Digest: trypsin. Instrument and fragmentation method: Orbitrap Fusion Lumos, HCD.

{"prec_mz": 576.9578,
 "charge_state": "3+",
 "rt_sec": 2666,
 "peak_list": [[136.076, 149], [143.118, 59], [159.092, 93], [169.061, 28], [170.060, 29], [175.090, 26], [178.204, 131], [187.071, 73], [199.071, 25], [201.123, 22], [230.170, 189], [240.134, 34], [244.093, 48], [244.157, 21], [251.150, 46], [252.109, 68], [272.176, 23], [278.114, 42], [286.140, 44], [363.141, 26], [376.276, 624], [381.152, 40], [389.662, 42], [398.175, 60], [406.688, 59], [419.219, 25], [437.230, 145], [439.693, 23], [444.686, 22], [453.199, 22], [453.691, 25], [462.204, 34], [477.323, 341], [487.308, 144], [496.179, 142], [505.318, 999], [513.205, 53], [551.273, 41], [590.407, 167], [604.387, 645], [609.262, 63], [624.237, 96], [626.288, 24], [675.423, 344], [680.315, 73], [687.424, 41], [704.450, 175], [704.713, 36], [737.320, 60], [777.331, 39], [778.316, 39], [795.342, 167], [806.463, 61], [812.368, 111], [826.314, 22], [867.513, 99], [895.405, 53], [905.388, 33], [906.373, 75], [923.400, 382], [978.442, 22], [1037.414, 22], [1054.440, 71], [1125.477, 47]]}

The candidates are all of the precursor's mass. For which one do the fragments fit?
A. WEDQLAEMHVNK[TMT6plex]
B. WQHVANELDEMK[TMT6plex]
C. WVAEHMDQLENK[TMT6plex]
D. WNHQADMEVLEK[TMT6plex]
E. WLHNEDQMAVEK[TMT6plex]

The answer is E. The number of matched b and y ions is 1 for A, 2 for B, 1 for C, 2 for D and 14 for E.

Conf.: secure, 99%
Interpreted peaks: y1+ = 376.276; y2+ = 505.318; y3+ = 604.387; y4+ = 675.423; y5+ = 806.463; b3+ = 437.230; b4+ = 551.273; b5+ = 680.315; b6+ = 795.342; b6++ = 398.175; b7+ = 923.400; b7++ = 462.204; b8+ = 1054.440; b9+ = 1125.477; y2-H2O+ = 487.308; y2-H2O++ = 244.157; b3-H2O+ = 419.219; b6-H2O+ = 777.331; b6-NH3+ = 778.316; b6-NH3++ = 389.662; b7-H2O+ = 905.388; b7-NH3+ = 906.373; b7-H2O++ = 453.199; b7-NH3++ = 453.691; b8-NH3+ = 1037.414; a2+ = 272.176; a7+ = 895.405; int. NE = 244.093; int. LH = 251.150; int. HN = 252.109; int. HNE-H2O = 363.141; int. HNE = 381.152; int. HNED = 496.179; immonium W = 159.092; cleaved tag = 230.170